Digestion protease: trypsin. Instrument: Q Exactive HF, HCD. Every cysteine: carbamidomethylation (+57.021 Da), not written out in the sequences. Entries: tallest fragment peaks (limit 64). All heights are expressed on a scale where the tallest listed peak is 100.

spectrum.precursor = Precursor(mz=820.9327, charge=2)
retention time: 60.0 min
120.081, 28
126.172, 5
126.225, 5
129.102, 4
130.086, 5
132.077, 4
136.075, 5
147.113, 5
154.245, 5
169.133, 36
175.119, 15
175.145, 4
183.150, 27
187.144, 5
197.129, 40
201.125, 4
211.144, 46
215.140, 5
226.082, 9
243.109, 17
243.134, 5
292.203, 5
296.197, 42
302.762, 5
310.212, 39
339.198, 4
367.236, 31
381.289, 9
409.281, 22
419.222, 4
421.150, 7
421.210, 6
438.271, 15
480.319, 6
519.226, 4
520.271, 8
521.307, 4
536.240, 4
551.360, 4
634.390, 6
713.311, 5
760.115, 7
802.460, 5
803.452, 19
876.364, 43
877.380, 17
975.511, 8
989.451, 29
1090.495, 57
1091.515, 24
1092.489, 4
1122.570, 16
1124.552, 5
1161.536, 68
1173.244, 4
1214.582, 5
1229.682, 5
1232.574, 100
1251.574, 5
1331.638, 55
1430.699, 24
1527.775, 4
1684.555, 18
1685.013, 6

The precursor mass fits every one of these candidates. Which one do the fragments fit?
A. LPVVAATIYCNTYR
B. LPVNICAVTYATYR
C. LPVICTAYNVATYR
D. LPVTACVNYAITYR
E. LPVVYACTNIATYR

A; LPVVAATIYCNTYR. b and y ion matches: 15 for A, 6 for B, 6 for C, 6 for D and 8 for E.

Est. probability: 90%
Marked peaks: 136.075 -> Imm-Y; 169.133 -> internal PV-CO; 175.119 -> y1; 183.150 -> a2; 187.144 -> internal TI-CO; 197.129 -> internal PV; 211.144 -> b2; 215.140 -> internal TI; 292.203 -> b3-H2O; 296.197 -> internal PVV; 310.212 -> b3; 367.236 -> internal PVVA; 381.289 -> a4; 409.281 -> b4; 438.271 -> internal PVVAA; 480.319 -> b5; 536.240 -> y4-NH3; 551.360 -> b6; 634.390 -> b7-H2O; 713.311 -> y5; 876.364 -> y6; 989.451 -> y7; 1090.495 -> y8; 1161.536 -> y9; 1232.574 -> y10; 1331.638 -> y11; 1430.699 -> y12; 1527.775 -> y13